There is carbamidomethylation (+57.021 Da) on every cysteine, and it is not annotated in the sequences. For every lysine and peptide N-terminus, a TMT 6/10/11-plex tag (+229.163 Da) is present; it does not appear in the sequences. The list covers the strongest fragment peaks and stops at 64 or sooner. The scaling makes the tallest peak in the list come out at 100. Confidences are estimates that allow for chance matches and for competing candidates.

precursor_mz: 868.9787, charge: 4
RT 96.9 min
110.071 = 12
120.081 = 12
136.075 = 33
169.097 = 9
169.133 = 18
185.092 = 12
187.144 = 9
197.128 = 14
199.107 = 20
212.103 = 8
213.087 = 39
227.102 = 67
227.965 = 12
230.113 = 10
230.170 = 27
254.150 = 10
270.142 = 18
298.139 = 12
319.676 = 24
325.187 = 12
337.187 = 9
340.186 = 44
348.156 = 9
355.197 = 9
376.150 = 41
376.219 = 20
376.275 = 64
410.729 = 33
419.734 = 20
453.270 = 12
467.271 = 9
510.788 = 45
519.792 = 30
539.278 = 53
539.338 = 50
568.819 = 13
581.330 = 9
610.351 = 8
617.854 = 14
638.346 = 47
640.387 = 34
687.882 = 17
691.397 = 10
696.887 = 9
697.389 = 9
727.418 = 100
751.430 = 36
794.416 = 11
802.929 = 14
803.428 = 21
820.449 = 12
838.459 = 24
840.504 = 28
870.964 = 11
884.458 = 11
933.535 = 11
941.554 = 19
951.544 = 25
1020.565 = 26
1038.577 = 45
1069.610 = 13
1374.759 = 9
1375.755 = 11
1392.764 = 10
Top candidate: DGHVLSLSPVGTPDYIAPELLQTISTYK
Conf.: 0.99
PTMs: only the fixed ones; Backbone bonds with an ion: 17 of 27; From protein: non-specific serine/threonine protein kinase (sti, M9PI41); Organism: Drosophila melanogaster; Precursor neutral mass: 3471.886 Da; Order not shown by the fragments: D1-H3, P9-V10, G11-T12, P13-D14, I16-L21
Assigned peaks:
m/z 727.418: y4
m/z 227.102: int. PE
m/z 376.275: y1
m/z 539.278: b3
m/z 539.338: y2
m/z 638.346: b4
m/z 1038.577: b8
m/z 510.788: b8-18^2+
m/z 340.186: int. PEL
m/z 376.150: int. PDY
m/z 213.087: int. PD
m/z 751.430: b5
m/z 640.387: y3
m/z 136.075: imm Y
m/z 410.729: b6-18^2+
m/z 519.792: b8^2+
m/z 840.504: y5
m/z 230.170: whole tag
m/z 1020.565: b8-18
m/z 951.544: b7
m/z 319.676: b4^2+
m/z 838.459: b6
m/z 803.428: b14^2+ iso1
m/z 419.734: b6^2+
m/z 199.107: int. TP
m/z 376.219: b5^2+
m/z 941.554: y6
m/z 270.142: b3^2+
m/z 169.133: int. PV-28
m/z 687.882: b12-18^2+
m/z 197.128: int. PV
m/z 617.854: b10^2+
m/z 802.929: b14^2+
m/z 1069.610: y7
m/z 110.071: imm H
m/z 298.139: int. APE
m/z 185.092: int. SP
m/z 820.449: b6-18
m/z 453.270: int. PELL
m/z 1375.755: b12-18 iso1
m/z 933.535: b7-18
m/z 884.458: b15^2+
m/z 1392.764: b12
m/z 254.150: int. PVG
m/z 230.113: int. QT
m/z 467.271: b7-18^2+
m/z 581.330: int. PELLQ
m/z 697.389: b12^2+ iso1
m/z 355.197: int. PVGT
m/z 169.097: int. AP
m/z 1374.759: b12-18
m/z 696.887: b12^2+
m/z 212.103: int. QT-18
m/z 610.351: a4

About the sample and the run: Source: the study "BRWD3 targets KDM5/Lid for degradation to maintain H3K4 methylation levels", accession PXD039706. Material from Drosophila melanogaster was analysed. The sample: material: embryos; time: 18-24 h after egg laying; extract: anti-HA immunoprecipitation; mixed conditions: BRWD3-HA IP and Oregon-R control IP, 3 replicates each. Proteolysis was carried out with trypsin. The mass spectrometer used was Orbitrap Fusion, with HCD as the fragmentation method.